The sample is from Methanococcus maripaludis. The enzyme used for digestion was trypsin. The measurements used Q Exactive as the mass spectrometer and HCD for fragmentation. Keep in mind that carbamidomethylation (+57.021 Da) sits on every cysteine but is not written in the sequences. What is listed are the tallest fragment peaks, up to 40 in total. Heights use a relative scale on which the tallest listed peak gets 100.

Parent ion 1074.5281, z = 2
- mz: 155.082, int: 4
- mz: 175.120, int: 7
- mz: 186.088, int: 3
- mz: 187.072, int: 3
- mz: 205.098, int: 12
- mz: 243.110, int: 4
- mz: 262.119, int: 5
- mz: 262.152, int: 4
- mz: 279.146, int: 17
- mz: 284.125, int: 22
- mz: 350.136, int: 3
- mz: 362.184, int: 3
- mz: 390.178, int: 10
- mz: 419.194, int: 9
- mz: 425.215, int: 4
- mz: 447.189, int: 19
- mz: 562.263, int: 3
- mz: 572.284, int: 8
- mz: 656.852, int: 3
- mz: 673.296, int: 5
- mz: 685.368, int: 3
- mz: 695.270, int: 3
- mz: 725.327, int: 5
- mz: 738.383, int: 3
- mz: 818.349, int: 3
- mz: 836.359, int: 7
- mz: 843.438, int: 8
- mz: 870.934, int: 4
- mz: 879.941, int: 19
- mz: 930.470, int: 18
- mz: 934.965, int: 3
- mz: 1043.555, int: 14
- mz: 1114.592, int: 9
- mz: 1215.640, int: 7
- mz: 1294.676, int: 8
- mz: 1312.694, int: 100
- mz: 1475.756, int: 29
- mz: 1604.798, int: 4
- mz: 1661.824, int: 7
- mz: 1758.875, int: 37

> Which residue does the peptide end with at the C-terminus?
Arginine, i.e. R.

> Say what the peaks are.
175.120 y1, 262.152 y2, 425.215 y3, 572.284 y4, 685.368 y5, 843.438 y7, 930.470 y8, 1043.555 y9, 1114.592 y10, 1215.640 y11, 1312.694 y12, 656.852 y12++, 1475.756 y13, 738.383 y13++, 1604.798 y14, 1661.824 y15, 1758.875 y16, 879.941 y16++, 205.098 b2, 262.119 b3, 390.178 b4, 673.296 b7, 836.359 b8, 1294.676 y12-H2O, 870.934 y16-H2O++, 934.965 y17-H2O++, 818.349 b8-H2O, 362.184 a4, 155.082 internal-PG, 186.088 internal-GQ, 187.072 internal-GE, 243.110 internal-GGQ, 284.125 internal-PGE, 350.136 internal-GEY, 447.189 internal-PGEY

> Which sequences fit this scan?
FGGQPGEYPTALSGTIFYSR
Match probability: 99%
Other candidates: none

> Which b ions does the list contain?
b2, b3, b4, b7 and b8.

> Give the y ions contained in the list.
y1, y2, y3, y4, y5, y7, y8, y9, y10, y11, y12, y13, y14, y15 and y16.

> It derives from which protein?
Tetrahydromethanopterin S-methyltransferase subunit H (mtrH, Q6LWY7), residues 18 to 37.

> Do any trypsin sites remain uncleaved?
There are none.